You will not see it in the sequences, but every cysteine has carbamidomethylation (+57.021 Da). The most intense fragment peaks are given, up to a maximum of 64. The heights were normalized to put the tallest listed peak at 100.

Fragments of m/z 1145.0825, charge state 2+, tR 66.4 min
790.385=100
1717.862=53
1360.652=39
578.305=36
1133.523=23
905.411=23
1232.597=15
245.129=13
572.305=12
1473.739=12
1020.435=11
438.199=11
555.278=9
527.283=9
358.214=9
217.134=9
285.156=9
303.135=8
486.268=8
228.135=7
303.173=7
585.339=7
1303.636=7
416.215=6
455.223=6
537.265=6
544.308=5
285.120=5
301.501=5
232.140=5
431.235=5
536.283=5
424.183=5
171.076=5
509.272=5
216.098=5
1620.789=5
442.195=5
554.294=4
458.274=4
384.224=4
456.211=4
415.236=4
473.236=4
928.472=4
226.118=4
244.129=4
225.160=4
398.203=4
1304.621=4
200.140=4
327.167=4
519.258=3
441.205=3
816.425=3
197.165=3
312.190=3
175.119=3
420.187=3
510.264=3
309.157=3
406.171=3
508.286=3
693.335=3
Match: GVSTNLPFLGAVLDDPDFQAGR
Match confidence: 99%
Other possibilities: none close
PTMs: none | Elemental formula: C102H157N27O33 | Monoisotopic mass: 2288.1437 Da | Matched intensity: 77% | Backbone bonds with an ion: 17 of 21 | Precursor neutral mass: 2288.150 Da | Order not shown by the fragments: G1-S3, T4-L6
Fragment assignments: 175.119: y1+; 200.140: internal-NL-CO; 216.098: internal-TN; 217.134: internal-PF-CO; 226.118: b3-H2O+; 228.135: internal-NL; 232.140: y2+; 244.129: b3+; 245.129: internal-PF; 303.173: y3+; 327.167: b4-H2O+; 358.214: internal-LPF; 415.236: internal-PFLG; 416.215: internal-STNL; 431.235: y4+; 441.205: b5-H2O+; 442.195: b5-NH3+; 486.268: internal-PFLGA; 544.308: a6+; 554.294: b6-H2O+; 555.278: b6-NH3+; 572.305: b6+; 578.305: y5+; 585.339: internal-PFLGAV; 693.335: y6+; 790.385: y7+; 816.425: b8+; 905.411: y8+; 1020.435: y9+; 1133.523: y10+; 1232.597: y11+; 1303.636: y12+; 1360.652: y13+; 1473.739: y14+; 1620.789: y15+; 1717.862: y16+

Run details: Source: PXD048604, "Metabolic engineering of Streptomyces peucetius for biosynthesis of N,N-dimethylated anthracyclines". organism=Streptomyces peucetius subsp. caesius. Proteins were subjected to digestion with trypsin. Instrument used: Q Exactive HF. Fragmentation used: HCD.